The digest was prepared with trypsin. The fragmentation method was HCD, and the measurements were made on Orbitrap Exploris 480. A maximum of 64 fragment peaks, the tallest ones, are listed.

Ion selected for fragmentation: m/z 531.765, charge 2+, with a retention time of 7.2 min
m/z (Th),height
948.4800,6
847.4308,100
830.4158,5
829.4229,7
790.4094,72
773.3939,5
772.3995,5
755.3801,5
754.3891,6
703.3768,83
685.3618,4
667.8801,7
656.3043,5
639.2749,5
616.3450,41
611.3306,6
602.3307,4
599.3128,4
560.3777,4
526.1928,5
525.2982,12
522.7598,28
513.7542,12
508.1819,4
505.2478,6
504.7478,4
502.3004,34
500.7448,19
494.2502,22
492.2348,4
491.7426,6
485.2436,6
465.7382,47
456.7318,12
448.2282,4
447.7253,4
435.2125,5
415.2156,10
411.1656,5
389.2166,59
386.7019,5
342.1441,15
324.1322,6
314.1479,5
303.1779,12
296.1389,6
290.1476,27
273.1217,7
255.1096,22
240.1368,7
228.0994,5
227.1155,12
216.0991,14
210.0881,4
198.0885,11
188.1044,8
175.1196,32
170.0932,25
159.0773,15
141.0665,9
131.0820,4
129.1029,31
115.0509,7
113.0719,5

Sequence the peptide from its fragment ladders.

Neutral mass 1061.515 Da (precursor m/z 531.765, 2+).

y series, read from the C-terminus, beginning at water plus a proton (19.018):
y1 175.1196: +156.1018 = R
y2 290.1476: +115.0280 = D
y3 389.2166: +99.0690 = V
y4 502.3004: +113.0838 = L/I
y5 616.3450: +114.0446 = N
y6 703.3768: +87.0318 = S
y7 790.4094: +87.0326 = S
y8 847.4308: +57.0214 = G
y9 948.4800: +101.0492 = T
Gap between the last y ion and the whole peptide (MH+): 114.04 = a gap consistent with N, or G + G

b ladder as read from the N-terminus, with a proton (1.007) as the base:
b? 115.0509: +114.0436 = a gap consistent with N, or G + G
b? 216.0991: +101.0482 = T
b? 273.1217: +57.0226 = G

From these steps alone: [gap 114.0436]TGSSNLVDR. Leu and Ile weigh the same, so both are written L.

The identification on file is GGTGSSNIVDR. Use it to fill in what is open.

- GG: calculated 114.043, observed 114.0436
Whole peptide: calculated 1061.510 Da, measured 1061.515.

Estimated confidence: 0.99
Interpreted peaks: 847.4308 y8 | 703.3768 y6 | 790.4094 y7 | 389.2166 y3 | 465.7382 y9-H2O^2 | 616.3450 y5 | 502.3004 y4 | 175.1196 y1 | 522.7598 p-H2O^2 | 290.1476 y2 | 494.2502 y10-H2O^2 | 255.1096 b4-H2O | 159.0773 internal GT | 342.1441 b5-H2O | 216.0991 b3 | 198.0885 b3-H2O | 415.2156 y8-H2O^2 | 141.0665 internal GT-H2O | 188.1044 a3 | 273.1217 b4 | 829.4229 y8-H2O | 115.0509 b2 | 948.4800 y9 | 386.7019 y7-H2O^2 | 755.3801 b9-H2O | 656.3043 b8-H2O | 772.3995 y7-H2O | 599.3128 y5-NH3 | 131.0820 internal GT-CO | 685.3618 y6-H2O